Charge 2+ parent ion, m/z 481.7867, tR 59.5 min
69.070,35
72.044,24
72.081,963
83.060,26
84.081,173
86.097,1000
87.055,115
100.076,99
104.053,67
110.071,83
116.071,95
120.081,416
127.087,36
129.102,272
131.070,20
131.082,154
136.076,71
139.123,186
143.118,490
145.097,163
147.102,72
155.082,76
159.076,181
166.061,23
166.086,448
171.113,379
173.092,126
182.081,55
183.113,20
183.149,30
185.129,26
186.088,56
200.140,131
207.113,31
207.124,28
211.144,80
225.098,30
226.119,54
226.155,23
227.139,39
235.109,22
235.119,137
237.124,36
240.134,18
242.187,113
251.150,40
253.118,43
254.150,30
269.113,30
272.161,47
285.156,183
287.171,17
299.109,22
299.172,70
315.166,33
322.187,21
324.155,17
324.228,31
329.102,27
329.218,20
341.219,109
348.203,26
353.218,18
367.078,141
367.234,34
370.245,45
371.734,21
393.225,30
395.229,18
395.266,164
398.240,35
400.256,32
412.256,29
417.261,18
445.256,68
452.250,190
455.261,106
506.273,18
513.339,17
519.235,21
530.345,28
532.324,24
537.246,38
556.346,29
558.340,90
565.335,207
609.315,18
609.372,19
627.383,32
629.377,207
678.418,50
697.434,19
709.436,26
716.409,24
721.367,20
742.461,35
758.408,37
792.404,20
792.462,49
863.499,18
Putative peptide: VANLLKSAF
Reliability: high, 99%
Error: -0.9 ppm
Matched intensity: 59%
Observed mass: 961.559 Da
Order not fixed by the main ion series: none
Fragment matches:
ion	m/z
y1	166.086
y2	237.124
y3	324.155
y4	452.250
y5	565.335
y6	678.418
y7	792.462
y8	863.499
b2	171.113
b3	285.156
b4	398.240
a2	143.118
a4	370.245
internal SA-CO	131.082
internal SA	159.076
internal AN	186.088
internal LK	242.187
internal KSA	287.171
internal ANL	299.172
internal LKS	329.218
internal NLL	341.219
internal LKSA	400.256
internal ANLL	412.256
Imm-V	72.081
Imm-K-NH3	84.081
Imm-L/I	86.097
Imm-N	87.055
Imm-F	120.081
Probably co-isolated: ATAAIHSFF (2+), giving b2 173.092, b4 315.166, y4 537.246, y6 721.367, y7 792.404

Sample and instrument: The study's record names Homo sapiens and Human immunodeficiency virus 1. Recorded for this sample: strain: CD4.221-C*12:02; material: B lymphoblastoid cells; treatment: HIV-1 NL4-3 PolV472A infection; genotype: virus Pol V472A mutant; time: 3 days post infection; extract: HLA class I peptides (W6/32 immunoprecipitation); fraction: even fraction pool. Measurement was carried out with no protease digestion. Data acquired on Q Exactive HF.